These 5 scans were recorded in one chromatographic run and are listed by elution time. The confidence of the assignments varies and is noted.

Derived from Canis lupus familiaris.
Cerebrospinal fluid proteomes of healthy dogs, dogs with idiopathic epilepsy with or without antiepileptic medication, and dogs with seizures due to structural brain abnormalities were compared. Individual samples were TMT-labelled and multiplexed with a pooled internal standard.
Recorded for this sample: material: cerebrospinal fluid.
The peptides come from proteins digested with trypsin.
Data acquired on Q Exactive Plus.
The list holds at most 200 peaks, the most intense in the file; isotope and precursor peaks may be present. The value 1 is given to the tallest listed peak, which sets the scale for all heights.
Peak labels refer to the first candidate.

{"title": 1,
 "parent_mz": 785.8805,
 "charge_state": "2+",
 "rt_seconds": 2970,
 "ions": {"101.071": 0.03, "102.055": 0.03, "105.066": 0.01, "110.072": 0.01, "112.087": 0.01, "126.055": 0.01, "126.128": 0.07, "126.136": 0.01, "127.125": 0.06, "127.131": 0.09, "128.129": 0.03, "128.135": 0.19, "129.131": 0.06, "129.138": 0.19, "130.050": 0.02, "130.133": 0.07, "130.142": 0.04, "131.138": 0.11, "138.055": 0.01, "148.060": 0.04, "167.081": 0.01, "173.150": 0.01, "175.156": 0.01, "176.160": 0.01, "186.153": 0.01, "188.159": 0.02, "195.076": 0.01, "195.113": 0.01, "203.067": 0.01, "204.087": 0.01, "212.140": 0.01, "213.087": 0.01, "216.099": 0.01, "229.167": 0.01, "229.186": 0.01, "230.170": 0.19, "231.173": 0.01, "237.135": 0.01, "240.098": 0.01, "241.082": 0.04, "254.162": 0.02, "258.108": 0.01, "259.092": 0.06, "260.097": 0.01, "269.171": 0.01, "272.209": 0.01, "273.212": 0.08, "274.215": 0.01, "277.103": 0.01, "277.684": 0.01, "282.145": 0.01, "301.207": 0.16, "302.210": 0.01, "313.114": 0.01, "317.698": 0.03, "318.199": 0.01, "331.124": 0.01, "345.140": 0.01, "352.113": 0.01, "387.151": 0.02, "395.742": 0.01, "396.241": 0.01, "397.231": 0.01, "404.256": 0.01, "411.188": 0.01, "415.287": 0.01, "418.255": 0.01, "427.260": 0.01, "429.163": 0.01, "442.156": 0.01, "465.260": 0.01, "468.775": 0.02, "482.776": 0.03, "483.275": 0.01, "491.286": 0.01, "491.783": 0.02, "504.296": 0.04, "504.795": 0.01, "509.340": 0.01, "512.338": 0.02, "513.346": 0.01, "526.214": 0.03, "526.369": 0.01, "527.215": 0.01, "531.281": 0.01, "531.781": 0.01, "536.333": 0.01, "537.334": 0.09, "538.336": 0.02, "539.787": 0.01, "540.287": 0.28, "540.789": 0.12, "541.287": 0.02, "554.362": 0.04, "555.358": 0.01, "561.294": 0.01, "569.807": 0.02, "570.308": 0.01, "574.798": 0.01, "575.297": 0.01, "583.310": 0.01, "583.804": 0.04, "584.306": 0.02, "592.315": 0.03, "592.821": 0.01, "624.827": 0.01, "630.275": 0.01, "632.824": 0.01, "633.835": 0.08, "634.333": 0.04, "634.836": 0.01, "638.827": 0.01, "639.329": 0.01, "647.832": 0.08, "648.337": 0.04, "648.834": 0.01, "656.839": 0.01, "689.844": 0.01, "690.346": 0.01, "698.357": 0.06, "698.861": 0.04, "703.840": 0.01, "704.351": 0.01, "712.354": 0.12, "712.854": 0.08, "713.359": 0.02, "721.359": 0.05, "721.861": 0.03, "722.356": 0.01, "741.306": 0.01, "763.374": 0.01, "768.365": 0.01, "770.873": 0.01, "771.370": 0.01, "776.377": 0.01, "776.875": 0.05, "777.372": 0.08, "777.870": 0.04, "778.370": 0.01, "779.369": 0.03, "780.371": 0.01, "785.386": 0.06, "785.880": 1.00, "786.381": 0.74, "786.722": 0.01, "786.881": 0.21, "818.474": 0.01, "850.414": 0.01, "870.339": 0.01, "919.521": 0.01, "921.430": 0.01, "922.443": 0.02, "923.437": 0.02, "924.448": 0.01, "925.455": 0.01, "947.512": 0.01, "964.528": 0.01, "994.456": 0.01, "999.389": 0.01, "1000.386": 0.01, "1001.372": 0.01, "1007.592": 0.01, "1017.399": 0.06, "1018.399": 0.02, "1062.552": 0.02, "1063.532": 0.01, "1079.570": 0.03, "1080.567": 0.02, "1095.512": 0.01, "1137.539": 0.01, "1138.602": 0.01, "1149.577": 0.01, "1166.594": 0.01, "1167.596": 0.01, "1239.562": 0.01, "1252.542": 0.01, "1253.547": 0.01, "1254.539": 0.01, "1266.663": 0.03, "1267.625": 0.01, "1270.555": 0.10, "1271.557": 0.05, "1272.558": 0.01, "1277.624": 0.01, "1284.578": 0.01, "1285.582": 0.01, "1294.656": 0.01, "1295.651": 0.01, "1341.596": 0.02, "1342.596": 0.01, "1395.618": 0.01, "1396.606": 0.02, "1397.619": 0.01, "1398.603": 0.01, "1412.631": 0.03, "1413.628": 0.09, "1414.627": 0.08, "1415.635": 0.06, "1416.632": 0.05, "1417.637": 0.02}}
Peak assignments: precursor^2 785.880, precursor^2 isotope 786.381, b8^2 540.287, precursor^2 2nd isotope 786.881, tag reporter 128.135, tag reporter 129.138, whole tag 230.170, b1 301.207, b8^2 isotope 540.789, b11^2 712.354, tag reporter 131.138, y11 1270.555, tag reporter 127.131, b3-17 537.334, a1 273.212, precursor-17^2 777.372, b11^2 isotope 712.854, b10^2 647.832, tag reporter 126.128, tag reporter 130.133, y2-18 259.092, y9 1017.399, tag reporter 127.125, tag reporter 129.131, precursor-18^2 776.875, y11 isotope 1271.557, y1 148.060, b9^2 583.804, tag reporter 130.142, b10^2 isotope 648.337, precursor-17^2 isotope 777.870, b3 554.362, int. PPSED 526.214, b8 1079.570, b7^2 482.776, tag reporter 128.129, immonium Q 101.071, immonium E 102.055, a10 1266.663, b11^2 2nd isotope 713.359, b8^2 2nd isotope 541.287, y1-18 130.050, int. PR 254.162, y9 isotope 1018.399, b9^2 isotope 584.306, b8 isotope 1080.567, b3-17 isotope 538.336, b8-17 1062.552, y3-18 387.151, int. SQ 216.099, b1 isotope 302.210, b10 1294.656, b6-17 818.474, b9 1166.594, y2 277.103, b10-18^2 638.827, b9 isotope 1167.596, precursor-17^2 2nd isotope 778.370, y11 2nd isotope 1272.558, y9-18 999.389, b9-17 1149.577, int. PPSE 411.188, whole tag isotope 231.173, int. QE 258.108, b9-17^2 575.297, int. PSED 429.163, b9-18^2 574.798, b7-17 947.512, int. PP 195.113, b10^2 2nd isotope 648.834, b7^2 isotope 483.275, int. PPS 282.145, b6^2 418.255, a3 526.369, b11-17^2 703.840, a1 isotope 274.215, y2-18 isotope 260.097, int. DS 203.067, int. PPSED isotope 527.215, y11-18 isotope 1253.547, b8-18^2 531.281, int. QE-18 240.098, b10-18^2 isotope 639.329, y9-18 isotope 1000.386, a9 1138.602, b8-18^2 isotope 531.781, y11-18 1252.542, int. DSQ 331.124, immonium R-17 112.087, b10 isotope 1295.651, int. SQE 345.140, int. DSQ-18 313.114, tag reporter 126.136, b10-17 1277.624, y11-18 2nd isotope 1254.539
Interpretation: (tmt)-APRPPSEDSQEE 0.99
Calculated monoisotopic mass: 1569.7474 Da; Intensity explained: 77%

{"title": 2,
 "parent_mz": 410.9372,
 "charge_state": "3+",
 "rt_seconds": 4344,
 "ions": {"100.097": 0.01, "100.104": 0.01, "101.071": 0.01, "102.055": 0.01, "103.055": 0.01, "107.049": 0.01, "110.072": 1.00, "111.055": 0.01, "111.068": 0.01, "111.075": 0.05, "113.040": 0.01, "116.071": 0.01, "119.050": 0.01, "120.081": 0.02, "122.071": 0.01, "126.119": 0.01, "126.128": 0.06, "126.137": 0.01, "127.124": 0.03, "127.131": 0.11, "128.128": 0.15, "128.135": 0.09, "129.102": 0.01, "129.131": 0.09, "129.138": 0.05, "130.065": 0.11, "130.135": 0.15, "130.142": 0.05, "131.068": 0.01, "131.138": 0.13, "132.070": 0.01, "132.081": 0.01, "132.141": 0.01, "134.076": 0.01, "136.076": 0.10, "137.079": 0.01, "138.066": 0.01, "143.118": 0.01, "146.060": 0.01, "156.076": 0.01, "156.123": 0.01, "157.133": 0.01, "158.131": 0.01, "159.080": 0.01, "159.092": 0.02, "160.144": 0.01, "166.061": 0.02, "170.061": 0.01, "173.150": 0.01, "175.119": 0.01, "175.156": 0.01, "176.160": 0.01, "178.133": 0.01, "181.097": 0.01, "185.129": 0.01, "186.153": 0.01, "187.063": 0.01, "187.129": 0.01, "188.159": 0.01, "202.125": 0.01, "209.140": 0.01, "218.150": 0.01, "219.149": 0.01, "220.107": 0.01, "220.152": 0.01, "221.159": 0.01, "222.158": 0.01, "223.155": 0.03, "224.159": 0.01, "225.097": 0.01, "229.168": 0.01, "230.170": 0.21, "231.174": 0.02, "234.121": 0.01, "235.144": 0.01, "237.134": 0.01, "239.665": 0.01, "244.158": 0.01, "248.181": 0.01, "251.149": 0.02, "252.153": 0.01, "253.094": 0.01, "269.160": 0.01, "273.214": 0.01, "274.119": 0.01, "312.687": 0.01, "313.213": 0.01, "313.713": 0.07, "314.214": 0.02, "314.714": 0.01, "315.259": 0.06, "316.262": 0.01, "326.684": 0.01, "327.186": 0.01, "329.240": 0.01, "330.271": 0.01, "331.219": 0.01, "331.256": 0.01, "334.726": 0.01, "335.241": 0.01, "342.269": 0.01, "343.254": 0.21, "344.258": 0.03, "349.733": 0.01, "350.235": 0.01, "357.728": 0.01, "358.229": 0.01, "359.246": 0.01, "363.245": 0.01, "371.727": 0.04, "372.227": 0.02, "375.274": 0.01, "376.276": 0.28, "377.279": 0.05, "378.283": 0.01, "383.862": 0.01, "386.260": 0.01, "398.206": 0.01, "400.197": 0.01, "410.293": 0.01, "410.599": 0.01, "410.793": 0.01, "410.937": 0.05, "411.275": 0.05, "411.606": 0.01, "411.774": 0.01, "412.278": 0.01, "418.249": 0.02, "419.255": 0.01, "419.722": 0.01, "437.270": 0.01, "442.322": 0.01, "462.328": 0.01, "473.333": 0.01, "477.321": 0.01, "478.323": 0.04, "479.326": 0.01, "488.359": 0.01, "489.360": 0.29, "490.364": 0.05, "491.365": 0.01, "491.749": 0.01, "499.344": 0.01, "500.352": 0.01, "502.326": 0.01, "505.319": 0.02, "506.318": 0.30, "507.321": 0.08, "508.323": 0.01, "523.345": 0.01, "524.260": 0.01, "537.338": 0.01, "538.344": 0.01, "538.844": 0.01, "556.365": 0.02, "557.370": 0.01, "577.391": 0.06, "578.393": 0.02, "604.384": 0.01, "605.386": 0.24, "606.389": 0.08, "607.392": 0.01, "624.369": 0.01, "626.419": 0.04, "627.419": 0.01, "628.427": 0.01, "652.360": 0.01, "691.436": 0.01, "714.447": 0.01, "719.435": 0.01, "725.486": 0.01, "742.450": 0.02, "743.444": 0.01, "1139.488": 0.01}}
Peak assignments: y2 isotope 506.318, y1 376.276, y3 isotope 605.386, whole tag 230.170, b1 343.254, tag reporter 130.135, tag reporter 128.128, tag reporter 131.138, tag reporter 127.131, tag reporter 129.131, tag reporter 128.135, y3 2nd isotope 606.389, y2 2nd isotope 507.321, a1 315.259, tag reporter 126.128, precursor^3 isotope 410.937, tag reporter 129.138, precursor^3 2nd isotope 411.275, y1 isotope 377.279, tag reporter 130.142, b4 626.419, tag reporter 127.124, b1 isotope 344.258, y2 505.319, whole tag isotope 231.174, y2 3rd isotope 508.323, a1 isotope 316.262, precursor^3 3rd isotope 411.606, y3 604.384, b4 isotope 627.419, y3 3rd isotope 607.392, y1-17 359.246, y1 2nd isotope 378.283, tag reporter 126.137, tag reporter isotope 132.141, tag reporter 126.119, y2-18^2 244.158, b5 725.486, precursor^3 410.599, immonium E 102.055, b4 2nd isotope 628.427
Interpretation: (tmt)-LPVSVEK(tmt) selected as M+1 0.75

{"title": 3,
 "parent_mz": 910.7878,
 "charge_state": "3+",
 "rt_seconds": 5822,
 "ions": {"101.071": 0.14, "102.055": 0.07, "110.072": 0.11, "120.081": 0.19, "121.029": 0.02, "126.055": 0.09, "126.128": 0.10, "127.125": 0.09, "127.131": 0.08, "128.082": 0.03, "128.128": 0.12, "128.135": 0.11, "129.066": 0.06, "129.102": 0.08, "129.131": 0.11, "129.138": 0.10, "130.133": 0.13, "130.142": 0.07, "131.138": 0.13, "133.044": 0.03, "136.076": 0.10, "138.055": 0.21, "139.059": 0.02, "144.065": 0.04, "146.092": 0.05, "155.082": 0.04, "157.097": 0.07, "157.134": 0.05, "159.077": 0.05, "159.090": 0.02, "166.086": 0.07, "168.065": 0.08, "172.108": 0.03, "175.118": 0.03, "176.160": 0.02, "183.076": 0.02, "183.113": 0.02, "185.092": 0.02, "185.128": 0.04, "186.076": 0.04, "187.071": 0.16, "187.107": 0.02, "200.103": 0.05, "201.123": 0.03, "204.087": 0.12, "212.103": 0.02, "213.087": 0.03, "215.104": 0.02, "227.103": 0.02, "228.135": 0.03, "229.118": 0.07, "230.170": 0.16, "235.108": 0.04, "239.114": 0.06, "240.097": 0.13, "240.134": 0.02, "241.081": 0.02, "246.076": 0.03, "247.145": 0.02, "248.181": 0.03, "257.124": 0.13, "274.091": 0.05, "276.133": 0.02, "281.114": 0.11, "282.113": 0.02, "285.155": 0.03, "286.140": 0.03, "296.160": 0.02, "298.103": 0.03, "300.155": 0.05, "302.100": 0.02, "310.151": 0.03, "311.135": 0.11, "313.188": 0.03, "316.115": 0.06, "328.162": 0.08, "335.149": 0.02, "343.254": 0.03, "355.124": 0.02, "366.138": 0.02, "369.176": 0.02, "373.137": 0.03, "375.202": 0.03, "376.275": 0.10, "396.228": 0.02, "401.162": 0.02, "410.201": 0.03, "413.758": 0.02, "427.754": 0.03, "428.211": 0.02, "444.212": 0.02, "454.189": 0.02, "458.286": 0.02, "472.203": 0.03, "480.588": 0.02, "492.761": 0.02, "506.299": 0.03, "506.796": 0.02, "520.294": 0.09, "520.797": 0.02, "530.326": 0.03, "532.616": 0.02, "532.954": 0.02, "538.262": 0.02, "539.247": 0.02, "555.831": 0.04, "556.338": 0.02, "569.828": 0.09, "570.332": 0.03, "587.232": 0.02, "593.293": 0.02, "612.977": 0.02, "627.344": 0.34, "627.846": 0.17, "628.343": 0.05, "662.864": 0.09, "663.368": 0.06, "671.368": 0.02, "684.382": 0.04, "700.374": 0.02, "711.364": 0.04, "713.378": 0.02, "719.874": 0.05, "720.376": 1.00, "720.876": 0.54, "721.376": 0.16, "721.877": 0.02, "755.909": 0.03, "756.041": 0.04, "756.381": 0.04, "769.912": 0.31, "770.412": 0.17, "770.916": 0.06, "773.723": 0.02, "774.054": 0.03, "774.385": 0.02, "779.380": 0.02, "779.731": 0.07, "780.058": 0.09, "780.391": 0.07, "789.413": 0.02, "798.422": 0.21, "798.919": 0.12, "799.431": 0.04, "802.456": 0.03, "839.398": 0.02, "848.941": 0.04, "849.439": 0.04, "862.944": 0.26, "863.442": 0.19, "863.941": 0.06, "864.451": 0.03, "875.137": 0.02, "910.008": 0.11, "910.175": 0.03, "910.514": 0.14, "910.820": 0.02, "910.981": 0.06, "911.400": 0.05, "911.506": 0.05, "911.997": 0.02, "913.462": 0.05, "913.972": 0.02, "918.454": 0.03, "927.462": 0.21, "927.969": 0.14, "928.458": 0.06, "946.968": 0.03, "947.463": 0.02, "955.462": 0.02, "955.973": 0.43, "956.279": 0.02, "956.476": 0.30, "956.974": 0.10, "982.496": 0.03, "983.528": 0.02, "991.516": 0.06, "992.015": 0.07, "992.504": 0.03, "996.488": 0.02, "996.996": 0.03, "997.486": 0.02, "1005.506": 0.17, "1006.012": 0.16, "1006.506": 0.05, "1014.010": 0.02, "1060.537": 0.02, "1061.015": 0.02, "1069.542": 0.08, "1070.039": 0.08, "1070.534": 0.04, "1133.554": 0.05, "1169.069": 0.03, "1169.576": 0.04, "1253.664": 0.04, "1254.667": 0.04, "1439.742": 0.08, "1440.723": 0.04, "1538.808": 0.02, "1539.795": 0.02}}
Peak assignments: b14^2 720.376, b14^2 isotope 720.876, b19^2 955.973, b12^2 627.344, b15^2 769.912, b19^2 isotope 956.476, b17^2 862.944, b18^2 927.462, b16^2 798.422, immonium F 120.081, b17^2 isotope 863.442, b12^2 isotope 627.846, b15^2 isotope 770.412, b20^2 1005.506, whole tag 230.170, int. DA 187.071, b14^2 2nd isotope 721.376, b20^2 isotope 1006.012, immonium Q 101.071, b18^2 isotope 927.969, int. QQ 257.124, tag reporter 130.133, tag reporter 131.138, b16^2 isotope 798.919, tag reporter 128.128, tag reporter 128.135, y2 281.114, tag reporter 129.131, tag reporter 126.128, tag reporter 129.138, b19^2 2nd isotope 956.974, tag reporter 127.125, b11^2 569.828, b10^2 520.294, b13^2 662.864, b14 1439.742, b21^2 1069.542, int. VG-28 129.102, tag reporter 127.131, int. QQA 328.162, b21^2 isotope 1070.039, int. VG 157.097, immonium E 102.055, tag reporter 130.142, int. LD 229.118, y1 166.086, b17^2 2nd isotope 863.941, b13^2 isotope 663.368, b15^2 2nd isotope 770.916, int. GEE 316.115, int. GA 129.066, b12^2 2nd isotope 628.343, b20^2 2nd isotope 1006.506, b22^2 1133.554, int. ALD 300.155, int. AL-28 157.134, int. QA 200.103, int. DA-28 159.077, b21^2 2nd isotope 1070.534, int. AL 185.128, b12 1253.664, b23^2 isotope 1169.576, b14-18^2 711.364, int. PG 155.082, b12 isotope 1254.667, b3 530.326, int. GVQ 285.155, b20-17^2 996.996, int. QA-28 172.108, int. LD-28 201.123, int. GEE-18 298.103, int. AVD 286.140, int. VQ 228.135, b23^2 1169.069, int. QAL 313.188, int. GEEG 373.137, b11^2 isotope 570.332, b19-18^2 946.968, b7^2 427.754, b18-18^2 918.454, b16-18^2 789.413, int. DAD 302.100, b21-17^2 1061.015, b15 1538.808, b10^2 isotope 520.797, b21-18^2 1060.537, b19-18^2 isotope 947.463, int. QALD 428.211, int. VD 215.104, b14^2 3rd isotope 721.877, b20-18^2 996.488, int. VD-28 187.107, y5 593.293
Interpretation: (tmt)-GSRPGAVGGAVDADVGEEGVQQALDF 0.99
Calculated monoisotopic mass: 2729.3459 Da; Intensity explained: 70%

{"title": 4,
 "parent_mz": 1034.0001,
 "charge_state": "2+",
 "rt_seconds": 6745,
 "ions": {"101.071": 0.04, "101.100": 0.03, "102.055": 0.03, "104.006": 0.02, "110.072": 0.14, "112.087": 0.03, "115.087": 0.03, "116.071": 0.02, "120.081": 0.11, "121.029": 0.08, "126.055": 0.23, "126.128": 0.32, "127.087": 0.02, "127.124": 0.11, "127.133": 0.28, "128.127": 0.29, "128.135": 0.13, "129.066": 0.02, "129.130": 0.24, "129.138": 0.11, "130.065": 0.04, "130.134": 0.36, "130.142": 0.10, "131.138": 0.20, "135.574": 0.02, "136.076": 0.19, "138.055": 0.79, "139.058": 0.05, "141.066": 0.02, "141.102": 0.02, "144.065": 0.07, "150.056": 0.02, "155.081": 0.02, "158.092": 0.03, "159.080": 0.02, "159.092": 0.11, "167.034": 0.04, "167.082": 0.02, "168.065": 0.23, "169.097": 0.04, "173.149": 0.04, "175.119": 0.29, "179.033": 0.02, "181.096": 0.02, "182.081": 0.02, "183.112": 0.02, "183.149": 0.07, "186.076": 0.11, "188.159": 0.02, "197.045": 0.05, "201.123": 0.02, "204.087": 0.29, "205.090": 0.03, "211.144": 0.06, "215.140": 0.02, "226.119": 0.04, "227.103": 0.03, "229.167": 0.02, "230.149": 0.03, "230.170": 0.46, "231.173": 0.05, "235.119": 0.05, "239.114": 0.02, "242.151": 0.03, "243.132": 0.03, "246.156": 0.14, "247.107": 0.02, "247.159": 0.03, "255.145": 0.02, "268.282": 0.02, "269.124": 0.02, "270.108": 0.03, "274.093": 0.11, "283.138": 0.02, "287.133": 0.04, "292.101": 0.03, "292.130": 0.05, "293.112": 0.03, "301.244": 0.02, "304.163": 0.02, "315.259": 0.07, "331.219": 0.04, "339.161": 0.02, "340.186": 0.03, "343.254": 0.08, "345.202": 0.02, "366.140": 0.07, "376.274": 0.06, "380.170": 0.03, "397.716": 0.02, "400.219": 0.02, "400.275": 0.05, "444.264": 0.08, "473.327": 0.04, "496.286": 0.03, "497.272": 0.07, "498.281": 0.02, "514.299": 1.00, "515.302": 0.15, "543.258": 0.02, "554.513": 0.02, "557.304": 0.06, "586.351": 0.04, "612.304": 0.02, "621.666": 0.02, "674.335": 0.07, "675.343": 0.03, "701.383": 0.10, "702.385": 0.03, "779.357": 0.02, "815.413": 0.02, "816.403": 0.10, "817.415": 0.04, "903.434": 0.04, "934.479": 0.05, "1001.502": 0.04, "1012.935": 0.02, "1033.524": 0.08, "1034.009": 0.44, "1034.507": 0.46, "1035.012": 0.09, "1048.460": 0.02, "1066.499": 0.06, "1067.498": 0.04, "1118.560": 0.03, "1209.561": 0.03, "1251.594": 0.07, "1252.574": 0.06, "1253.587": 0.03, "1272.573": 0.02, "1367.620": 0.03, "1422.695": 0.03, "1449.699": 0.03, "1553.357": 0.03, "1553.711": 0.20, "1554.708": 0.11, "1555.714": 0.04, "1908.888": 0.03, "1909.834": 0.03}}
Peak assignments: y4 514.299, whole tag 230.170, precursor^2 isotope 1034.507, precursor^2 1034.009, tag reporter 130.134, tag reporter 126.128, tag reporter 128.127, y1 175.119, tag reporter 127.133, tag reporter 129.130, b11 1553.711, tag reporter 131.138, immonium Y 136.076, y4 isotope 515.302, tag reporter 128.135, immonium W 159.092, tag reporter 129.138, b11 isotope 1554.708, tag reporter 127.124, b4 701.383, b5 816.403, tag reporter 130.142, precursor^2 2nd isotope 1035.012, b1 343.254, a1 315.259, y4-17 497.272, y10 1251.594, b8 1252.574, b7 1066.499, whole tag isotope 231.173, b2 400.275, b11 2nd isotope 1555.714, b6 903.434, b7 isotope 1067.498, y8 1001.502, y2-17 287.133, b3 586.351, b4 isotope 702.385, int. PLE 340.186, immonium E 102.055, y1-17 158.092, immonium R-17 112.087, y4-18 496.286, b8 isotope 1253.587, y2 304.163, y3-17 400.219, y5-17 612.304, y7 815.413
Interpretation: (tmt)-LGWDDSYWSVDPLER 0.99
Calculated monoisotopic mass: 2065.9948 Da; Intensity explained: 59%; Source protein: Gelsolin (GSN, A0A8I3P0N3)

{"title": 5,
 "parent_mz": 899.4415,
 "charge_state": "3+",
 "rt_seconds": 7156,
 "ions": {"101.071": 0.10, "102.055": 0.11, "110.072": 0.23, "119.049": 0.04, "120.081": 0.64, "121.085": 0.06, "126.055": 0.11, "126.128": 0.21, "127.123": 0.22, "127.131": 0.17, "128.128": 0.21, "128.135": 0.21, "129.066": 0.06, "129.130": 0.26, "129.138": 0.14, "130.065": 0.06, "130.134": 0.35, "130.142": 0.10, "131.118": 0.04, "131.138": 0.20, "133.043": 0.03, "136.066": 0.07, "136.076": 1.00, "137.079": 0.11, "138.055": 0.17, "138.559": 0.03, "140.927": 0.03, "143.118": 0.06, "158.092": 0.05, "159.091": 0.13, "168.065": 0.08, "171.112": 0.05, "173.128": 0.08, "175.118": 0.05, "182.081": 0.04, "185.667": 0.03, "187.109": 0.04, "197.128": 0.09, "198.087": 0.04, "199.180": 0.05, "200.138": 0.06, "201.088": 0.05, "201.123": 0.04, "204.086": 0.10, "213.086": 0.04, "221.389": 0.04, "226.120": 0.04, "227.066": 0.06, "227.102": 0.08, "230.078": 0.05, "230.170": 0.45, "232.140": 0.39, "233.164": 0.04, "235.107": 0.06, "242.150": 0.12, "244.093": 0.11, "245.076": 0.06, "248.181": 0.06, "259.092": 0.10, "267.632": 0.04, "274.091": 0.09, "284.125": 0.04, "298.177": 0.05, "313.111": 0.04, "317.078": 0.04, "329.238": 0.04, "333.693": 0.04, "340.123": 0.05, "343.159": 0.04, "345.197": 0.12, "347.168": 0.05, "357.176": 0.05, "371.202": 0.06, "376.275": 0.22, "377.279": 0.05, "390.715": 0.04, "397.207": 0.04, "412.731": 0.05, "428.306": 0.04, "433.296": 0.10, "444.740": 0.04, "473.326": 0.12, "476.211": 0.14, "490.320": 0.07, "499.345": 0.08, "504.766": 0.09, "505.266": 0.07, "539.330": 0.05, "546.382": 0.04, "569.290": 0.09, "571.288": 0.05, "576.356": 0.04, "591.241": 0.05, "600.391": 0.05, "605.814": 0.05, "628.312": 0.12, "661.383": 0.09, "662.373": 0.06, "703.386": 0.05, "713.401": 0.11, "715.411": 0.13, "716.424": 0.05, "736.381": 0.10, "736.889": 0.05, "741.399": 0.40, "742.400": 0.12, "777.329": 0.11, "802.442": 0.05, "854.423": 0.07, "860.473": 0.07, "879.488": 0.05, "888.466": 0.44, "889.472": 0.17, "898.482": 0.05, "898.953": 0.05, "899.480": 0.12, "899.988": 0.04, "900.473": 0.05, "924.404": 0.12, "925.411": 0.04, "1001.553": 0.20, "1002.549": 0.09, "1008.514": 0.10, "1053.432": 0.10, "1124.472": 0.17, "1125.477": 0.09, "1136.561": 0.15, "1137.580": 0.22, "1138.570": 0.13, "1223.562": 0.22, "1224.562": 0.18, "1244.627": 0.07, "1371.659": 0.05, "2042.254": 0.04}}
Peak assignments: immonium F 120.081, whole tag 230.170, b6 888.466, b5 741.399, y2 232.140, tag reporter 130.134, tag reporter 129.130, y11 1223.562, tag reporter 127.123, tag reporter 126.128, tag reporter 128.135, tag reporter 128.128, tag reporter 131.138, b7 1001.553, y11 isotope 1224.562, tag reporter 127.131, b6 isotope 889.472, y10 1124.472, y4 476.211, tag reporter 129.138, b4 628.312, b5 isotope 742.400, b1 345.197, y8 924.404, y7 777.329, a5 713.401, immonium E 102.055, tag reporter 130.142, y9 1053.432, immonium Q 101.071, b7 isotope 1002.549, y10 isotope 1125.477, b9 1244.627, a6 860.473, immonium F isotope 121.085, y5 591.241, y1-17 158.092, int. LQD 357.176, b3 571.288, y3 347.168, y1 175.118, int. DNI 343.159, y8 isotope 925.411, int. PEG 284.125, int. PEGL 397.207
Interpretation: (tmt)-DPEGLFLQDNIVAEFSVDEN(deam)GR selected as M+2 0.80